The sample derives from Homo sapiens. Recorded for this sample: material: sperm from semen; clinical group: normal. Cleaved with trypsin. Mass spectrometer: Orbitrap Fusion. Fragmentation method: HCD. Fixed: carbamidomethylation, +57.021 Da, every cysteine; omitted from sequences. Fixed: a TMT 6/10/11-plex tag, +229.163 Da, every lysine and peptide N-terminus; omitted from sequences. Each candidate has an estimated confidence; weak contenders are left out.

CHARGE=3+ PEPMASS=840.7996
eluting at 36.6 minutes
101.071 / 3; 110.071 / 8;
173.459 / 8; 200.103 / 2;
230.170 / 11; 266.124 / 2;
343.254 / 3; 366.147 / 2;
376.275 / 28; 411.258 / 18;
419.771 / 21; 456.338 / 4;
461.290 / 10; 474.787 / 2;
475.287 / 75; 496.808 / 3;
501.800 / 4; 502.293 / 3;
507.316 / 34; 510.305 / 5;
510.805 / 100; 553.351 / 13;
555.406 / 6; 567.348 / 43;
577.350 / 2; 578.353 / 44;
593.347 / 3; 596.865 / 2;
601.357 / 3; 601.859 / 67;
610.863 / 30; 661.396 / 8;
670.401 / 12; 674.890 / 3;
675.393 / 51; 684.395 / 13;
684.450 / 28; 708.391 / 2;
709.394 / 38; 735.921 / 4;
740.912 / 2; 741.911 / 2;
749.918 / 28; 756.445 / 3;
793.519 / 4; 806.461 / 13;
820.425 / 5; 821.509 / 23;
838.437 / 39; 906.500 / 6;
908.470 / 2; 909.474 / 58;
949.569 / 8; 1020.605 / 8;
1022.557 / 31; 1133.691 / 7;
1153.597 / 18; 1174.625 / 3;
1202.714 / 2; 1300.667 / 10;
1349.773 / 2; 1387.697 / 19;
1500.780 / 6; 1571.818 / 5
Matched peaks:
ion	m/z
y1+	376.275
y2+	507.316
y3+	578.353
y4+	709.394
y5+	838.437
y6+	909.474
y7+	1022.557
y8+	1153.597
y9+	1300.667
y10+	1387.697
y11+	1500.780
y12+	1571.818
b1+	343.254
b2+	456.338
b3+	555.406
b4+	684.450
b5+	821.509
b5++	411.258
b6+	949.569
b6++	475.287
b7+	1020.605
b7++	510.805
b8+	1133.691
b8++	567.348
b9++	610.863
b10++	684.395
b11++	749.918
b12++	806.461
b14++	906.500
y5-H2O+	820.425
b7-H2O++	501.800
b7-NH3++	502.293
b9-H2O+	1202.714
b9-H2O++	601.859
b10-H2O+	1349.773
b10-H2O++	675.393
b11-H2O++	740.912
a5+	793.519
internal QA	200.103
internal HQ	266.124
internal SFM	366.147
imm. Q	101.071
imm. H	110.071
cleaved tag	230.170
First choice: LLVEHQAISFMLAEMAMK 99%
Mods: only the fixed ones; Chemical formula: C108[13C]8H192N24[15N]2O29S3; Error: +2.0 ppm; Backbone bonds with an ion: 17 of 17; Source protein: Medium-chain specific acyl-CoA dehydrogenase, mitochondrial (ACADM, P11310); Precursor neutral mass: 2519.377 Da